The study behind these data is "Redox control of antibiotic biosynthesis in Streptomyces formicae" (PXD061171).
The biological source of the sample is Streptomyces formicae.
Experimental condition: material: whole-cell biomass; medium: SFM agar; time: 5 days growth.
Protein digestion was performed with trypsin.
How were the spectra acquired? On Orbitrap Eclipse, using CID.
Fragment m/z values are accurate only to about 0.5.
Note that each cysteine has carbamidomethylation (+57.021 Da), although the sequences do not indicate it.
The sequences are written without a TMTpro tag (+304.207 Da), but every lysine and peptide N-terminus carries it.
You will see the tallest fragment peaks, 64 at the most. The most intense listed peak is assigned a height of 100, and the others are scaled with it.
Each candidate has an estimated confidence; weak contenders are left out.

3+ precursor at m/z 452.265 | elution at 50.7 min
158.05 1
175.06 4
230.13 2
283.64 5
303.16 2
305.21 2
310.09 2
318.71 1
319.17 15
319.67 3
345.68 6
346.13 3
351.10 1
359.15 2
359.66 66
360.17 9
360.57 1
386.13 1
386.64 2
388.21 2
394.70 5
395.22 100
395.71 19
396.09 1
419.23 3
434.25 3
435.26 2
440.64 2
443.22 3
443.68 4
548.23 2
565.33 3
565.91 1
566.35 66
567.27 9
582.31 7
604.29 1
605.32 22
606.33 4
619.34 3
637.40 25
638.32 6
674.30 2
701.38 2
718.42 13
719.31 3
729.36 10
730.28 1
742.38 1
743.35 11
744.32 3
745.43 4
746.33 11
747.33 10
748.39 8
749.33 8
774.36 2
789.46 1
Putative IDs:
  ANDLADK: moderate, 80%
  anything else: very weak, 20%
Peak labels: 566.35 = y2, 283.64 = y2++, 637.40 = y3, 319.17 = y3++, 605.32 = b3, 718.42 = b4, 359.66 = b4++, 395.22 = b5++, 434.25 = y1-NH3, 619.34 = y3-H2O, 567.27 = y2 isotope, 606.33 = b3 isotope, 638.32 = y3 isotope, 719.31 = b4 isotope